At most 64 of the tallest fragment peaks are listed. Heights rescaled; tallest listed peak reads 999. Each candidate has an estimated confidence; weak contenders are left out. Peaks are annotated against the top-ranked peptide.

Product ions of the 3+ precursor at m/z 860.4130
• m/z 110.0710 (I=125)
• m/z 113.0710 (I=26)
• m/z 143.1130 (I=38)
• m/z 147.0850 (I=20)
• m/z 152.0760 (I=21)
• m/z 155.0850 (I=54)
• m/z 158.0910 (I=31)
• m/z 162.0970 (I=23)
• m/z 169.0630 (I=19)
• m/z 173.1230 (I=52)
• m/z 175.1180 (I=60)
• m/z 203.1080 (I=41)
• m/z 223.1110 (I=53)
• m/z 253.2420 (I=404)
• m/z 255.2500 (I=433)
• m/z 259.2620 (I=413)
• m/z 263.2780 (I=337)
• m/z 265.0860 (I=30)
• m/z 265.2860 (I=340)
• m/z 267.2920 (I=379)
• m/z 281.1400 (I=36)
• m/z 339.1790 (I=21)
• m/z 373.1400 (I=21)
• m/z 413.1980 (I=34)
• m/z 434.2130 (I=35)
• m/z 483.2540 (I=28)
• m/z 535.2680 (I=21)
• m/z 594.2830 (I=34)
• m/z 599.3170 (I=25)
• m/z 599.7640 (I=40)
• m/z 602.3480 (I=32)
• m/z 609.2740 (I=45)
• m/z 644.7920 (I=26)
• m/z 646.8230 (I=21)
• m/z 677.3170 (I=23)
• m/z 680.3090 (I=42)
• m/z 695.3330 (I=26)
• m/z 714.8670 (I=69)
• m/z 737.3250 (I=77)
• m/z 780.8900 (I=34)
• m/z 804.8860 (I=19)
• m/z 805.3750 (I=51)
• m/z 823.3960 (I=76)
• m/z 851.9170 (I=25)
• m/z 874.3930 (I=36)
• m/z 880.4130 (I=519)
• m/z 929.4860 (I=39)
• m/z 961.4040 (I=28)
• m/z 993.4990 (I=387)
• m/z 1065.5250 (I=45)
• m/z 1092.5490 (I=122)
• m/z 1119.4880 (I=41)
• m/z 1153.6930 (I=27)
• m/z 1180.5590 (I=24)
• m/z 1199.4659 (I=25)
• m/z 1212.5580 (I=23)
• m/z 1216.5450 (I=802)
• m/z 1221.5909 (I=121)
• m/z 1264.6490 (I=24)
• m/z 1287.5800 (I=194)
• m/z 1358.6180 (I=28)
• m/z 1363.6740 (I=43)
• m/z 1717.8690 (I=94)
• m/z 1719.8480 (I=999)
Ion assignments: 110.07 = Imm-H, 158.09 = y1-NH3, 175.12 = y1, 434.21 = y3, 535.27 = y4, 594.28 = b2, 599.76 = y11-H2O++, 677.32 = b3-H2O, 695.33 = b3, 737.33 = y6, 805.38 = b4-H2O, 823.40 = b4, 874.39 = y7, 880.41 = b5, 961.40 = y8, 993.50 = b6, 1092.55 = b7, 1119.49 = y10, 1216.55 = y11, 1221.59 = b8, 1287.58 = y12, 1358.62 = y13, 1363.67 = b10
Top hit: (+304.21)-C(+57.02)ETQGLVEAAPGTSHSDTVC(+57.02)R 0.99
Molecular formula: C98[13C]7H172N30[15N]2O39S2
Precursor mass error: +3.7 ppm
Share of listed intensity explained: 40%
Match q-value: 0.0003
Source protein: Lymphotoxin B receptor (Ltbr, G3GUL9)
Location: 190-210

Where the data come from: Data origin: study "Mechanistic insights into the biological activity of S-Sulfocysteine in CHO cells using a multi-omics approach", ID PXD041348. The biological source of the sample is Cricetulus griseus. Sample details: run type: fraction series; strain: CHO-K1 GS; material: cells; extract: tryptic peptides, high pH reversed-phase fraction; fraction: fraction 1. Digestion enzyme: trypsin. Run on timsTOF Pro.